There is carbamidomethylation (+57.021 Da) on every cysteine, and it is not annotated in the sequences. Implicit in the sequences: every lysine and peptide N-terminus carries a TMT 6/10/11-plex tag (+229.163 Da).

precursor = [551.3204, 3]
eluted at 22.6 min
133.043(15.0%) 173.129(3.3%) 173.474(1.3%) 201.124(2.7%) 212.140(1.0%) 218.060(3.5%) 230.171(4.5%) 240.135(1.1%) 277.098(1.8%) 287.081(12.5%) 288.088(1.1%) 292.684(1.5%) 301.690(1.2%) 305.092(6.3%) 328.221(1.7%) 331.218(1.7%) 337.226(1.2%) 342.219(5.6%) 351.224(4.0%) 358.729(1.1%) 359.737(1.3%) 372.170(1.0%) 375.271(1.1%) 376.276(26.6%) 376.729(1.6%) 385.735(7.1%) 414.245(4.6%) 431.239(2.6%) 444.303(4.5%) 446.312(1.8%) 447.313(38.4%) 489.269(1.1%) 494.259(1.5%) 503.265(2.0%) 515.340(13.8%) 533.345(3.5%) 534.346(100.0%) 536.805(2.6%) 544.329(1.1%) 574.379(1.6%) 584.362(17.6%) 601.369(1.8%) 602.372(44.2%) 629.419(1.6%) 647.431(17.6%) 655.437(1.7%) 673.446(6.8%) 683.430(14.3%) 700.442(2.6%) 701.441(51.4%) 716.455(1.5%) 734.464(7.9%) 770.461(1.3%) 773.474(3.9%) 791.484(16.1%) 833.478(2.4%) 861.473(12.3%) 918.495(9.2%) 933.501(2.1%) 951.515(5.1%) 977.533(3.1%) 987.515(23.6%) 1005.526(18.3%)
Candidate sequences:
1. TLASVCGSLSAK, 99%
Modified residues: only the fixed ones; Monoisotopic mass: 1650.9380 Da; Precursor mass error: +0.8 ppm; Bonds covered: 11 of 11; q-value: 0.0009; Species: Chlamydomonas reinhardtii; Stretches of unproven order: none
Peak assignments:
133.043(15.0%)(imm. C(cam)) 173.129(3.3%)(internal SL-CO) 173.474(1.3%)(?) 201.124(2.7%)(internal SL) 212.140(1.0%)(?) 218.060(3.5%)(internal CG) 230.171(4.5%)(tag ion) 240.135(1.1%)(?) 277.098(1.8%)(?) 287.081(12.5%)(internal CGS-H2O) 288.088(1.1%)(?) 292.684(1.5%)(?) 301.690(1.2%)(?) 305.092(6.3%)(internal CGS) 328.221(1.7%)(?) 331.218(1.7%)(b1) 337.226(1.2%)(?) 342.219(5.6%)(?) 351.224(4.0%)(?) 358.729(1.1%)(y5-H2O++) 359.737(1.3%)(?) 372.170(1.0%)(?) 375.271(1.1%)(?) 376.276(26.6%)(y1) 376.729(1.6%)(?) 385.735(7.1%)(?) 414.245(4.6%)(?) 431.239(2.6%)(?) 444.303(4.5%)(b2) 446.312(1.8%)(?) 447.313(38.4%)(y2) 489.269(1.1%)(?) 494.259(1.5%)(?) 503.265(2.0%)(?) 515.340(13.8%)(b3) 533.345(3.5%)(?) 534.346(100.0%)(y3) 536.805(2.6%)(?) 544.329(1.1%)(?) 574.379(1.6%)(a4) 584.362(17.6%)(b4-H2O) 601.369(1.8%)(?) 602.372(44.2%)(b4) 629.419(1.6%)(y4-H2O) 647.431(17.6%)(y4) 655.437(1.7%)(?) 673.446(6.8%)(a5) 683.430(14.3%)(b5-H2O) 700.442(2.6%)(?) 701.441(51.4%)(b5) 716.455(1.5%)(y5-H2O) 734.464(7.9%)(y5) 770.461(1.3%)(?) 773.474(3.9%)(y6-H2O) 791.484(16.1%)(y6) 833.478(2.4%)(a6) 861.473(12.3%)(b6) 918.495(9.2%)(b7) 933.501(2.1%)(y7-H2O) 951.515(5.1%)(y7) 977.533(3.1%)(a8) 987.515(23.6%)(b8-H2O) 1005.526(18.3%)(b8)

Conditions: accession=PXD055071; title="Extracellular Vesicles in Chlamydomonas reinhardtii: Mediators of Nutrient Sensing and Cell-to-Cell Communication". Sample: Chlamydomonas reinhardtii. Sample conditions: material: extracellular vesicles from culture medium. Protein digestion was performed with trypsin. Acquisition: HCD on Orbitrap Fusion.